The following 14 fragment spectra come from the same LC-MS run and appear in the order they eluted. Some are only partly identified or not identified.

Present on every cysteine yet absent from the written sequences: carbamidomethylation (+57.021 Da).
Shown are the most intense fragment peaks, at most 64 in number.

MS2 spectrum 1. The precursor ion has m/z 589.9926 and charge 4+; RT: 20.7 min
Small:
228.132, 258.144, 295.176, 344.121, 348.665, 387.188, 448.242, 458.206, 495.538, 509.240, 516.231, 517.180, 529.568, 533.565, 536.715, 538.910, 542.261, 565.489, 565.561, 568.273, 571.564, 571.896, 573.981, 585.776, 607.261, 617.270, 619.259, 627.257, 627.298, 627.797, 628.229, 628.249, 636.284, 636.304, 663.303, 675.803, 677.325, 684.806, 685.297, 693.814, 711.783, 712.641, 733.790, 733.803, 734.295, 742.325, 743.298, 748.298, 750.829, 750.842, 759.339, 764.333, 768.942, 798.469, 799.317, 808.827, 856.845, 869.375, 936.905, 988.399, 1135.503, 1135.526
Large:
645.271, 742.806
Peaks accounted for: 677.325 (y5) | 685.297 (y11(2+)) | 742.806 (y12(2+)) | 495.538 (y12(3+)) | 856.845 (y14(2+)) | 571.564 (y14(3+)) | 258.144 (b2) | 387.188 (b3) | 516.231 (b4) | 645.271 (b5) | 742.325 (b6) | 988.399 (b8) | 542.261 (y9-H3PO4(2+)) | 585.776 (y10-H3PO4(2+)) | 636.304 (y11-H3PO4(2+)) | 693.814 (y12-H3PO4(2+)) | 733.803 (y12-H2O(2+)) | 734.295 (y12-NH3(2+)) | 759.339 (y13-H3PO4(2+)) | 799.317 (y13-H2O(2+)) | 936.905 (y16-H3PO4(2+)) | 627.257 (b5-H2O) | 628.249 (b5-NH3) | 536.715 (b9-NH3(2+)) | 517.180 (internal EEEE)
Best candidate: KEEEEPMDTSS(+79.97)VTHTEHYK
Confidence in the match: uncertain, 55%
Other candidates: KEEEEPMDTSSVT(+79.97)HTEHYK - outside chance, 35%; KEEEEPMDTS(+79.97)SVTHTEHYK - outside chance, 5%

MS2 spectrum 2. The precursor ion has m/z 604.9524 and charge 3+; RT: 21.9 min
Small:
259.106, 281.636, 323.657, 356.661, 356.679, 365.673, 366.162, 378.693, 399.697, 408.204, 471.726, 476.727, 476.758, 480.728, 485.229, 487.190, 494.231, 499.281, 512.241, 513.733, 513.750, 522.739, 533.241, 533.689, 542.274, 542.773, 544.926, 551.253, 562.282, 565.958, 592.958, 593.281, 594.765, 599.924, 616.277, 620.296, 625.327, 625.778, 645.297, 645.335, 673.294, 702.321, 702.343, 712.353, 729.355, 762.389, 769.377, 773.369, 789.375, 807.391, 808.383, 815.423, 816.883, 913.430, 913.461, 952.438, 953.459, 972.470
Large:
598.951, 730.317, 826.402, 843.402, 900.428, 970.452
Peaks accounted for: no assignments
Best candidate: no peptide assigned

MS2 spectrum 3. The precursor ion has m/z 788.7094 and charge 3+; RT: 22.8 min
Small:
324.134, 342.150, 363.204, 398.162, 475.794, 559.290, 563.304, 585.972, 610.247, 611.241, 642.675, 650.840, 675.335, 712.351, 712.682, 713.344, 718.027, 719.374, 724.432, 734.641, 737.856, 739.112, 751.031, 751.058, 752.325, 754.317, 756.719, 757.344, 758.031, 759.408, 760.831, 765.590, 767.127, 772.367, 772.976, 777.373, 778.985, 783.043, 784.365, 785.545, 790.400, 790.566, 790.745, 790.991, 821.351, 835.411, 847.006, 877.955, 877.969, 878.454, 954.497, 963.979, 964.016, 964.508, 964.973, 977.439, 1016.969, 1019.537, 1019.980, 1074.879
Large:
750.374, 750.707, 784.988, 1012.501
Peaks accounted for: 724.432 (y7) | 650.840 (y12(2+)) | 877.955 (y16(2+)) | 963.979 (y18(2+)) | 1012.501 (y19(2+)) | 675.335 (y19(3+)) | 718.027 (y20(3+)) | 750.374 (y21(3+)) | 610.247 (b6) | 821.351 (b8) | 783.043 (parent-NH3(3+)) | 878.454 (y16(2+)+i)
Best candidate: DPQPGDPNSRPSS(+79.97)PKPAQPALK
Confidence in the match: uncertain, 55%
Other candidates: DPQPGDPNSRPS(+79.97)SPKPAQPALK - outside chance, 10%; something else - outside chance, 35%

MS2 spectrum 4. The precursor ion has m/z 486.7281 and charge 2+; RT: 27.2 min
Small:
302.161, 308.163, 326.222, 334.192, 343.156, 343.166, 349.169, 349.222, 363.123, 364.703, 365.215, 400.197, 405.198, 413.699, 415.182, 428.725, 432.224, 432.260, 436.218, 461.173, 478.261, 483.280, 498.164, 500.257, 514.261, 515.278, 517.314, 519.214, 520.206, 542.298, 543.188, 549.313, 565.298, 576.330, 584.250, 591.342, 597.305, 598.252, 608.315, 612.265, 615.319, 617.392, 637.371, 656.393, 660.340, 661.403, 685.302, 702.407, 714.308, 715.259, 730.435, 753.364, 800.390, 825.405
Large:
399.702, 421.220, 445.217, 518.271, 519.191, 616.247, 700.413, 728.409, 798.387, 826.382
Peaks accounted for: 519.191 (b4) | 616.247 (b5) | 826.382 (b7) | 413.699 (b7(2+)) | 660.340 (y6-H3PO4) | 334.192 (b3-H2O) | 421.220 (b4-H3PO4) | 518.271 (b5-H3PO4) | 615.319 (b6-H3PO4) | 308.163 (b6-H3PO4(2+)) | 728.409 (b7-H3PO4) | 364.703 (b7-H3PO4(2+)) | 798.387 (a7)
Best candidate: TLHS(+79.97)PPLQ
Confidence in the match: probable, 90%
Other candidates: T(+79.97)LHSPPLQ - outside chance, 10%

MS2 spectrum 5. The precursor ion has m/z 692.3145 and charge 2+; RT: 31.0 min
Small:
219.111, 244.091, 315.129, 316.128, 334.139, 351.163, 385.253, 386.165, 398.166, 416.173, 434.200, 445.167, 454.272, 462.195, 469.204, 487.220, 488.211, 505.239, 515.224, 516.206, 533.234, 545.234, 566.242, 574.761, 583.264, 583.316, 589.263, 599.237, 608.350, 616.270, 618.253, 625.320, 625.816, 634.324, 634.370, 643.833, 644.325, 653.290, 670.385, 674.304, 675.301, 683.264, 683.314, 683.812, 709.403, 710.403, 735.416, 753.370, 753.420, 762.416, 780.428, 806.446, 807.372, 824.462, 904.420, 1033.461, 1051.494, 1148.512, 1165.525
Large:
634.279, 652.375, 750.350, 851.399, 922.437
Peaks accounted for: 385.253 (y3) | 653.290 (y5) | 750.350 (y6) | 851.399 (y7) | 922.437 (y8) | 1165.525 (y10) | 583.264 (y10(2+)) | 219.111 (b2) | 334.139 (b3) | 462.195 (b4) | 533.234 (b5) | 634.279 (b6) | 454.272 (y4-H3PO4) | 652.375 (y6-H3PO4) | 753.420 (y7-H3PO4) | 824.462 (y8-H3PO4) | 904.420 (y8-H2O) | 1033.461 (y9-NH3) | 316.128 (b3-H2O) | 445.167 (b4-NH3) | 515.224 (b5-H2O) | 516.206 (b5-NH3) | 616.270 (b6-H2O) | 434.200 (a4) | 505.239 (a5) | 683.314 (parent-H2O(2+)) | 683.812 (parent-NH3(2+)) | 244.091 (internal DQ) | 315.129 (internal ADQ) | 386.165 (internal ADQA) | 416.173 (internal DQAT)
Best candidate: FADQATPTS(+79.97)PIR
Confidence in the match: probable, 95%

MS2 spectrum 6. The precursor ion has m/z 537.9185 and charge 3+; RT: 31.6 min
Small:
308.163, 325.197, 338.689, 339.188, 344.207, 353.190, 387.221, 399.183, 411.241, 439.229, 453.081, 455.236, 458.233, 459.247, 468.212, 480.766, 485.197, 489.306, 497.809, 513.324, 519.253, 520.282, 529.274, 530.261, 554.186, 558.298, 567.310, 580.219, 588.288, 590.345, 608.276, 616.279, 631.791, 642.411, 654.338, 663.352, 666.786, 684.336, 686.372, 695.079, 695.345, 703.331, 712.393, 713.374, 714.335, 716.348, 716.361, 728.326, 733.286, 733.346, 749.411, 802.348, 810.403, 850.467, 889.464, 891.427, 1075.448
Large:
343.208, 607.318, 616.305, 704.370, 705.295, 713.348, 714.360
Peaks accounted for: 343.208 (y3) | 458.233 (y4) | 529.274 (y5) | 616.305 (y6) | 713.348 (y7) | 810.403 (y8) | 439.229 (b4) | 705.295 (b6) | 802.348 (b7) | 325.197 (y3-H2O) | 695.345 (y7-H2O) | 889.464 (y9-H2O) | 663.352 (y13-H3PO4(2+)) | 703.331 (y13-H2O(2+)) | 520.282 (b5-H2O) | 607.318 (b6-H3PO4) | 704.370 (b7-H3PO4)
Best candidate: STLHVS(+79.97)PPPSADPAR
Confidence in the match: probable, 95%

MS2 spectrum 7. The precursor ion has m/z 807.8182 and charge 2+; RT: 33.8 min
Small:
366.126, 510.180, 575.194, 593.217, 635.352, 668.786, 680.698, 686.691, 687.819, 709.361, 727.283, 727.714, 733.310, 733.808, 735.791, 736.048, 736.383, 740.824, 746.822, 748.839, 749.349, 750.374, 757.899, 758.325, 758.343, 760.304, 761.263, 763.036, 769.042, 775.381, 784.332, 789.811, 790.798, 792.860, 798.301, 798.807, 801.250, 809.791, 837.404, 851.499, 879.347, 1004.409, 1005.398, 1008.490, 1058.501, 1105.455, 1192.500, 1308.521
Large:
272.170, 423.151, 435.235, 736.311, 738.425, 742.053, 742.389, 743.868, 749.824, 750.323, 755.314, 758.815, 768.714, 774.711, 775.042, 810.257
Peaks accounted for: 272.170 (y2) | 435.235 (y3) | 635.352 (y5) | 750.374 (y6) | 837.404 (y7) | 1004.409 (y8) | 1105.455 (y9) | 1192.500 (y10) | 735.791 (y12(2+)) | 423.151 (b4) | 510.180 (b5) | 727.283 (y12-NH3(2+)) | 593.217 (b6-H2O) | 798.807 (parent-H2O(2+))
Best candidate: GSYDSTS(+79.97)SDSLYPR
Confidence in the match: probable, 90%

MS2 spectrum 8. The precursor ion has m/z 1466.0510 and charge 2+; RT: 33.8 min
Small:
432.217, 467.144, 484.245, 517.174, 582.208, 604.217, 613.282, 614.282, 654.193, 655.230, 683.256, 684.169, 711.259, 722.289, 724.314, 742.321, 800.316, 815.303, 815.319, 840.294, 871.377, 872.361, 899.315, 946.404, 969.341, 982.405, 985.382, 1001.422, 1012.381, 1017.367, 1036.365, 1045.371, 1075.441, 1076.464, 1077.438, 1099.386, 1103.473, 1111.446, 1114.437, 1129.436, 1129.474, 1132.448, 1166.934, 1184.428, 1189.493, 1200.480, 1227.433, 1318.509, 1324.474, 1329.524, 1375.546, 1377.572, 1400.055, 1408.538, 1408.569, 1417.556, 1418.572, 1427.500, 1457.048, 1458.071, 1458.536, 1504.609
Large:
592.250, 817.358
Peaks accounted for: 432.217 (y3) | 592.250 (y4) | 817.358 (y6) | 946.404 (y7) | 1075.441 (y8) | 1189.493 (y9) | 1318.509 (y10) | 1375.546 (y11) | 1504.609 (y12) | 582.208 (b5) | 711.259 (b6) | 840.294 (b7) | 969.341 (b8) | 1227.433 (b10) | 1427.500 (b12) | 1166.934 (y19-NH3(2+)) | 484.245 (b5-H3PO4) | 613.282 (b6-H3PO4) | 742.321 (b7-H3PO4) | 871.377 (b8-H3PO4) | 1129.436 (b10-H3PO4) | 1200.480 (b11-H3PO4) | 1329.524 (b12-H3PO4) | 683.256 (a6) | 1457.048 (parent-H2O(2+)) | 517.174 (internal EEEE)
Best candidate: SVVS(+79.97)EEEEEEAEEGENEEPQCQER
Confidence in the match: uncertain, 60%
Other candidates: S(+79.97)VVSEEEEEEAEEGENEEPQCQER - outside chance, 35%

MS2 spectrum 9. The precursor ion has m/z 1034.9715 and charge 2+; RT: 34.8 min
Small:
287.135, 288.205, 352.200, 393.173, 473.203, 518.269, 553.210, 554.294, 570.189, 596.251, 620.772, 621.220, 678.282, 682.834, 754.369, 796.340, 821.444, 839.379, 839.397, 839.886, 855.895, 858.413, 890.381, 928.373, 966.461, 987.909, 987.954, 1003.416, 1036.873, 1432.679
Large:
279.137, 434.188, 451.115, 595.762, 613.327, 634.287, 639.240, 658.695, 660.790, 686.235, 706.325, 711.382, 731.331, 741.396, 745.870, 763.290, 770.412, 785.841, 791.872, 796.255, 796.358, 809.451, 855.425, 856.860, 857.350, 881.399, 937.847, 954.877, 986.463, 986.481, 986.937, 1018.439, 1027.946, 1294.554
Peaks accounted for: 279.137 (y2) | 393.173 (y3) | 613.327 (b6) | 809.451 (b8) | 754.369 (b15-H3PO4(2+))
Best candidate: KADVQAPVS(+79.97)PSETSQANPY
Confidence in the match: uncertain, 55%
Other candidates: KADVQAPVSPS(+79.97)ETSQANPY - outside chance, 5%; something else - uncertain, 40%

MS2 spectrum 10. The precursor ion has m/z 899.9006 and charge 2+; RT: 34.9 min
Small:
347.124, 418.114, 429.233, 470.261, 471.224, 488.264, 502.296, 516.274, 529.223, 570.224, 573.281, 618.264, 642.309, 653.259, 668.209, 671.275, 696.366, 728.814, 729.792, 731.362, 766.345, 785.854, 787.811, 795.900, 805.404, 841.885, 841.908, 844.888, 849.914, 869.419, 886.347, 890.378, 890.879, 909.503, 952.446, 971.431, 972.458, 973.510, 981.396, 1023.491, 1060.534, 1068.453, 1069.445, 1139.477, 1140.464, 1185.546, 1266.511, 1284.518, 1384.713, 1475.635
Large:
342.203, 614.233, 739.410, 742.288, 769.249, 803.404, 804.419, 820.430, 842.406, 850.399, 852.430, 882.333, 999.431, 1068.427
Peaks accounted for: 668.209 (y6) | 769.249 (y7) | 882.333 (y8) | 981.396 (y9) | 1068.427 (y10) | 1139.477 (y11) | 342.203 (b3) | 429.233 (b4) | 516.274 (b5) | 573.281 (b6) | 731.362 (b8) | 570.224 (y6-H3PO4) | 671.275 (y7-H3PO4) | 1185.546 (y13-H3PO4) | 1266.511 (y13-NH3) | 642.309 (b7-H2O) | 890.879 (parent-H2O(2+))
Best candidate: LIDSSGSASVLTHSS(+79.97)SGN
Confidence in the match: uncertain, 40%
Other candidates: LIDSSGSASVLTHSSS(+79.97)GN - outside chance, 35%; LIDSSGSASVLTHS(+79.97)SSGN - outside chance, 20%

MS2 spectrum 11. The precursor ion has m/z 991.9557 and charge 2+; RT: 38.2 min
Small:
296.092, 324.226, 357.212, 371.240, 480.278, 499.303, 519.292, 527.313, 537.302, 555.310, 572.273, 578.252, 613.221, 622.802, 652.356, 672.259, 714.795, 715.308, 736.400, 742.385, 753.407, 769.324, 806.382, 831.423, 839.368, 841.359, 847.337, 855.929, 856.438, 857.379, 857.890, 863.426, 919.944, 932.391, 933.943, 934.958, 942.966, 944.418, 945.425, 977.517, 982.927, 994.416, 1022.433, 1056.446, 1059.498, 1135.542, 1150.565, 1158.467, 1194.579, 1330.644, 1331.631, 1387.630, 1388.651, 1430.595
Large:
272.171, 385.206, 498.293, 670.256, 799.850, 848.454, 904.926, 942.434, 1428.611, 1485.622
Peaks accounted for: 272.171 (y2) | 670.256 (y6) | 769.324 (y7) | 1056.446 (y10) | 1428.611 (y14) | 714.795 (y14(2+)) | 1485.622 (y15) | 799.850 (y16(2+)) | 904.926 (y18(2+)) | 385.206 (b4) | 498.293 (b5) | 555.310 (b6) | 652.356 (b7) | 572.273 (y6-H3PO4) | 742.385 (y8-H3PO4) | 1059.498 (y11-H3PO4) | 1330.644 (y14-H3PO4) | 1387.630 (y15-H3PO4) | 855.929 (y18-H3PO4(2+)) | 480.278 (b5-H2O) | 537.302 (b6-H2O) | 357.212 (a4) | 942.966 (parent-H3PO4(2+)) | 324.226 (internal PLL) | 856.438 (y18-H3PO4(2+)+i)
Best candidate: SSPLLGPSSTSEAVGSSS(+79.97)PR
Confidence in the match: favoured, 75%
Other candidates: SSPLLGPSSTSEAVGS(+79.97)SSPR - outside chance, 15%; SSPLLGPSSTSEAVGSS(+79.97)SPR - outside chance, 10%

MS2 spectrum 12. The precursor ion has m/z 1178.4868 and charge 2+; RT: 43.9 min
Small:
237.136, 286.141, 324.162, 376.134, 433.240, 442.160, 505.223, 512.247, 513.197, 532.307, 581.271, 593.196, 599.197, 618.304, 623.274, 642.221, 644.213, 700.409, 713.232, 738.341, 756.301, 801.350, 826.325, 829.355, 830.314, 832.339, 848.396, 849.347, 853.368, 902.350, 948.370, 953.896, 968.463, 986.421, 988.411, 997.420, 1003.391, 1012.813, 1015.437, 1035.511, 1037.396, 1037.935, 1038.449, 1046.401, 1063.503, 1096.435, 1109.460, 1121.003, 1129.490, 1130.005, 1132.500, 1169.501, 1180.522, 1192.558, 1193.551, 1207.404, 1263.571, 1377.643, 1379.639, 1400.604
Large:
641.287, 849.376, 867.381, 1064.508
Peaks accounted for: 512.247 (b4) | 641.287 (b5) | 738.341 (b6) | 867.381 (b7) | 1063.503 (b9) | 1192.558 (b10) | 1263.571 (b11) | 1377.643 (b12) | 1046.401 (b18(2+)) | 623.274 (b5-H2O) | 849.376 (b7-H2O) | 953.896 (b17-H3PO4(2+)) | 997.420 (b18-H3PO4(2+)) | 1037.396 (b18-H2O(2+)) | 1035.511 (a9) | 1129.490 (parent-H3PO4(2+)) | 1064.508 (b9+i)
Best candidate: EREPEPEPVEANS(+79.97)EESDSVF
Confidence in the match: uncertain, 60%
Other candidates: EREPEPEPVEANSEES(+79.97)DSVF - outside chance, 35%; EREPEPEPVEANSEESDS(+79.97)VF - outside chance, 5%

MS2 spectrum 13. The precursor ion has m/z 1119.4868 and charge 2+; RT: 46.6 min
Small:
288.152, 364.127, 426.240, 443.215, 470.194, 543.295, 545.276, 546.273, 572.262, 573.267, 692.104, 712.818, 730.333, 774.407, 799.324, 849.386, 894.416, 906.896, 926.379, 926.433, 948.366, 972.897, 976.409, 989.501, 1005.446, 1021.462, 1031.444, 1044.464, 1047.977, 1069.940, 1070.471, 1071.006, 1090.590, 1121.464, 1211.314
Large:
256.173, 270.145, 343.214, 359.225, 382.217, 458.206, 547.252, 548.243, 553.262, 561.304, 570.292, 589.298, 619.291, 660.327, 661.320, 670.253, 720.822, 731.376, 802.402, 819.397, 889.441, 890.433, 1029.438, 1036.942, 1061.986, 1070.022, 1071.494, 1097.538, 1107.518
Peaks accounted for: 619.291 (y6) | 1097.538 (y12) | 906.896 (y18(2+)) | 426.240 (b4) | 589.298 (b5) | 1005.446 (y20-H2O(2+))
Best candidate: LPNTYPNSSS(+79.97)PGPGGLGGSVHY
Confidence in the match: outside chance, 20%
Other candidates: LPNTYPNS(+79.97)SSPGPGGLGGSVHY - outside chance, 5%; something else - favoured, 75%

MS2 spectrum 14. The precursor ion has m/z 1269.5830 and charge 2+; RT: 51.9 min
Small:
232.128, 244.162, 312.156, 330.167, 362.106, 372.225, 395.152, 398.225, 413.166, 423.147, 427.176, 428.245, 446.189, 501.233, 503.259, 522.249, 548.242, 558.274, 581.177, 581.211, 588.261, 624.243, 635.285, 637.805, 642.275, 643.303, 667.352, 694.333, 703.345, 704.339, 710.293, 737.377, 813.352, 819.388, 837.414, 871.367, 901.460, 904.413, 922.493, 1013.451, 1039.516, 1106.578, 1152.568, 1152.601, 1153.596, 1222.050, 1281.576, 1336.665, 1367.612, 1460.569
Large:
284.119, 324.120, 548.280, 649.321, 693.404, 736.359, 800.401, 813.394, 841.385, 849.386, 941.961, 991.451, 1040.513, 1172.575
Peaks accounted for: 548.280 (y4) | 649.321 (y5) | 736.359 (y6) | 837.414 (y7) | 1039.516 (y9) | 1152.601 (y10) | 1336.665 (y12) | 849.386 (y15(2+)) | 558.274 (b5) | 841.385 (b8) | 819.388 (y7-H2O) | 703.345 (y13-H3PO4(2+)) | 800.401 (y15-H3PO4(2+)) | 941.961 (y18-H3PO4(2+)) | 694.333 (b7-H2O) | 813.394 (a8) | 362.106 (internal PPS(+79.97)) | 413.166 (internal EPGE) | 1040.513 (y9+i) | 1153.596 (y10+i)
Best candidate: SILDEPGEPPS(+79.97)PSLTTTSTSQWK
Confidence in the match: probable, 90%

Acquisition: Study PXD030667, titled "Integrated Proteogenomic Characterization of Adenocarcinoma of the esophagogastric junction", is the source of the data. organism=Homo sapiens. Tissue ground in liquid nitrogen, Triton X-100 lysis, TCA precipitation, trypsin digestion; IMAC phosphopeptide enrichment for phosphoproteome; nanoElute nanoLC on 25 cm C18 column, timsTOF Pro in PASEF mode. Digest: trypsin.